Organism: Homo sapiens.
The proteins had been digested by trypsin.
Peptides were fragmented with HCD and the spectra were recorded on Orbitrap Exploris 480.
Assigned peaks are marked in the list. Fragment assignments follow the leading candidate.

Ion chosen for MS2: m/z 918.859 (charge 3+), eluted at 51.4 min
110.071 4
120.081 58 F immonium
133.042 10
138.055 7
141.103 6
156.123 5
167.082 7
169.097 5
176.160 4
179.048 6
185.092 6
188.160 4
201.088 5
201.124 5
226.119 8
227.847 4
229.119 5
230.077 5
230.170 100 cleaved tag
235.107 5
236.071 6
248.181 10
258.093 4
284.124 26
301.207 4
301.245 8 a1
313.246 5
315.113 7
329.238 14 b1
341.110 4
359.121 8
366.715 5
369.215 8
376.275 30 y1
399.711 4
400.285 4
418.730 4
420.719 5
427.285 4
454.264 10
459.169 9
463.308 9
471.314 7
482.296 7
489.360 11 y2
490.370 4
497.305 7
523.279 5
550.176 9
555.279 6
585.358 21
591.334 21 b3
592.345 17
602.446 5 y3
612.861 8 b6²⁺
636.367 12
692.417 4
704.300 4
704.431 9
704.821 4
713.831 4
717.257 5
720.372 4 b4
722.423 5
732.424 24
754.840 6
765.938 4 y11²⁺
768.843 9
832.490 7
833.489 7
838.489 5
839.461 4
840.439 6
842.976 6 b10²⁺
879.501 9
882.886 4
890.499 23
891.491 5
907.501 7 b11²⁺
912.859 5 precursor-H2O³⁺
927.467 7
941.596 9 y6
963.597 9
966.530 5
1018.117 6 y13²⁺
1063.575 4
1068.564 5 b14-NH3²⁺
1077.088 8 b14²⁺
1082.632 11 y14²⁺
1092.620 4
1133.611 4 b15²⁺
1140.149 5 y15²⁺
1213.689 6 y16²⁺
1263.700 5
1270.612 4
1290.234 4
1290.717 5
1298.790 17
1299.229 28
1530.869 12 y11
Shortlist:
  (tmt)-VFDEFK(tmt)PLVEEPQNLIK(tmt) and a sodium ion in place of a proton (+21.982 Da), position not fixed by the fragments (prob. 90%)
Neutral mass: 2753.555 Da